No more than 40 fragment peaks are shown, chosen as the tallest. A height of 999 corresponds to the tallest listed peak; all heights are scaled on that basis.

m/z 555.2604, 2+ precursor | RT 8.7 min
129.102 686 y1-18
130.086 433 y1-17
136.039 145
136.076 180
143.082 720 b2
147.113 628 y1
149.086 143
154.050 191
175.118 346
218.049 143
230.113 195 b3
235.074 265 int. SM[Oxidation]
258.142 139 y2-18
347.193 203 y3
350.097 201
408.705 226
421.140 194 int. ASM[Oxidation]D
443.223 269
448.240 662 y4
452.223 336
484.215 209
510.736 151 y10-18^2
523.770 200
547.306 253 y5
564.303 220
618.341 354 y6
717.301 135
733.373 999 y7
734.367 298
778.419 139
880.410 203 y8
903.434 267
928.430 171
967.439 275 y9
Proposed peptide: AASM[Oxidation]DAVTAEK
Probability correct: 0.99
PTMs: oxidation on M4; Mass error: -0.7 ppm; Cleavages seen: 8 of 10; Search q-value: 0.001; Measured neutral mass: 1108.506 Da; Specificity: one end was not made by the enzyme

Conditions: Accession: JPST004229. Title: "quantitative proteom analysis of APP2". Organism of origin: Arabidopsis thaliana. The digesting enzyme was trypsin. The spectra come from Orbitrap Exploris 480, and fragmentation was by HCD.